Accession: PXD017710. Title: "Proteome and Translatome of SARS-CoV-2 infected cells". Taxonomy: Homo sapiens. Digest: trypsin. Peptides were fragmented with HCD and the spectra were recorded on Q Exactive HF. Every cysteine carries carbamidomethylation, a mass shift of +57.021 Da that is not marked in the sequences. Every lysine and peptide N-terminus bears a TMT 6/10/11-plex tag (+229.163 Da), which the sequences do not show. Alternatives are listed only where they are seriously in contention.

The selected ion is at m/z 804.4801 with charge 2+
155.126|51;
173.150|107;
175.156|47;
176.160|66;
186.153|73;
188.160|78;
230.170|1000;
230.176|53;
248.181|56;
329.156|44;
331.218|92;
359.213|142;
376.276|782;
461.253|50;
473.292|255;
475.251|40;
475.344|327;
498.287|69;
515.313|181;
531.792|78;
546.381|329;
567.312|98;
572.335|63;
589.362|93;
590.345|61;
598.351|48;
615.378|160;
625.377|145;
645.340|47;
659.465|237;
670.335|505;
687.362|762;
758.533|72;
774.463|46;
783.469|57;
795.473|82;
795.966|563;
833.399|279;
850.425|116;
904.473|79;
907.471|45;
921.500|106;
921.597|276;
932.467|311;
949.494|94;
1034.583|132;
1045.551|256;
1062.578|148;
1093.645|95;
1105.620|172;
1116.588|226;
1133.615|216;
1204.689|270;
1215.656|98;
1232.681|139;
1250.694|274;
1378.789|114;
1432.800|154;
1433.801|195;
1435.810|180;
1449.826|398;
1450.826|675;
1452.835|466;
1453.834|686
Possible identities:
- ERGDYVLAVK: confident
Modified residues: only the fixed ones
Formula: C67[13C]8H124N16[15N]2O20
Calculated monoisotopic mass: 1606.9448 Da
Intensity explained: 65%
Backbone bonds with an ion: 9 of 9
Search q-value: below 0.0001
Organism: Homo sapiens
Neutral mass: 1606.946 Da
Residues whose order the peaks leave open: none
Matched peaks: 376.28 (y1 +K), 475.34 (y2 +V), 546.38 (y3 +A), 659.47 (y4 +L), 758.53 (y5 +V), 921.60 (y6 +Y), 1093.65 (y8 +GD), 625.38 (y9^2 +R), 359.21 (b1 +E), 515.31 (b2 +R), 572.34 (b3 +G), 687.36 (b4 +D), 850.43 (b5 +Y), 949.49 (b6 +V), 475.25 (b6^2), 1062.58 (b7 +L), 531.79 (b7^2), 1133.62 (b8 +A), 567.31 (b8^2), 1232.68 (b9 +V), 498.29 (b2-17), 670.34 (b4-17), 833.40 (b5-17), 932.47 (b6-17), 1045.55 (b7-17), 1116.59 (b8-17), 1215.66 (b9-17), 331.22 (a1), 921.50 (a6), 1034.58 (a7), 1105.62 (a8), 1204.69 (a9), 795.47 (precursor-18^2), 795.97 (precursor-17^2), 329.16 (internal-RGD), 230.17 (whole tag)